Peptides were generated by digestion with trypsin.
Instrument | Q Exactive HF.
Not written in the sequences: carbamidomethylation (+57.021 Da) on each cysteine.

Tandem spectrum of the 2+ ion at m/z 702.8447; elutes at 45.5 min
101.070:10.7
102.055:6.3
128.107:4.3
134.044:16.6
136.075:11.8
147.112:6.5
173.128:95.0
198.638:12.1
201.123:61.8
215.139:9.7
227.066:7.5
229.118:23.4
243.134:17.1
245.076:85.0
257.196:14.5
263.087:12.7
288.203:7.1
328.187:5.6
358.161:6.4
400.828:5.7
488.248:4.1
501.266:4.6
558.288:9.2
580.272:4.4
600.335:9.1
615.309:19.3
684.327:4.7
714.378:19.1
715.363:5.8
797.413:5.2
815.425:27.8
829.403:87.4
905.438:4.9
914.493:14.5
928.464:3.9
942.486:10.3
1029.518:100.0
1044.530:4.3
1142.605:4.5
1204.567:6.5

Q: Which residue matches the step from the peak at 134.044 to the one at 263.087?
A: Delta = 129.043; match: glutamate (E) (residue mass 129.043).

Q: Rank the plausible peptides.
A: TVNKDGSLVDLED
Conf.: 99%

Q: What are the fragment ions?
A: {"102.055": "immonium E", "134.044": "y_1", "173.128": "a_2", "201.123": "b_2", "215.139": "internal LE-CO", "229.118": "internal DL", "243.134": "internal LE", "245.076": "y_2-H2O", "263.087": "y_2", "328.187": "internal LVD", "358.161": "y_3-H2O", "558.288": "b_5", "615.309": "b_6", "684.327": "b_7-H2O", "797.413": "b_8-H2O", "815.425": "b_8", "914.493": "b_9", "1029.518": "b_10", "1142.605": "b_11", "1204.567": "y_11"}

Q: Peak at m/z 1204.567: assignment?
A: The ion at m/z 1204.567 is y_11, corresponding to the last 11 residues (NKDGSLVDLED), charge 1+.